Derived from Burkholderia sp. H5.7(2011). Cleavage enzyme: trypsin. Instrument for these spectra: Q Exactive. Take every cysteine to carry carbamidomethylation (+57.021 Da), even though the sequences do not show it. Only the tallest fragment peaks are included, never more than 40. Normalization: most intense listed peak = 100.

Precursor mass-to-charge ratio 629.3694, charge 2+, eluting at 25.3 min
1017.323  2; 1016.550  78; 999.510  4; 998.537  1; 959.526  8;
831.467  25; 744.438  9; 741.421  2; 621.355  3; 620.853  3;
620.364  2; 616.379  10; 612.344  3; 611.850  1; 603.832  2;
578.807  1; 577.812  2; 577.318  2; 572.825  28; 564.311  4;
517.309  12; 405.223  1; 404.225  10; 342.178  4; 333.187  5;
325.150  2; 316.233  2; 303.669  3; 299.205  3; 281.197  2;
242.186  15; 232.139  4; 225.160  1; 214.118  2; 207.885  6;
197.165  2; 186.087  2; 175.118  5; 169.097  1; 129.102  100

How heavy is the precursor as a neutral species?
Mass (neutral) 1256.724 Da, computed as (m/z − 1.00728) × 2.

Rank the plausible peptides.
LKGQSQVLATGR
Posterior probability: 99%

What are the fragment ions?
y1 at 175.118, internal GQ at 186.087, b2-NH3 at 225.160, y2 at 232.139, b2 at 242.186, b3-H2O at 281.197, b3 at 299.205, y3 at 333.187, y4 at 404.225, y5 at 517.309, y11-NH3(2+) at 564.311, y11(2+) at 572.825, y6 at 616.379, prec-H2O(2+) at 620.364, prec-NH3(2+) at 620.853, prec-NH3(2+) iso1 at 621.355, b7 at 741.421, y7 at 744.438, y8 at 831.467, y9 at 959.526, y10-H2O at 998.537, y10-NH3 at 999.510, y10 at 1016.550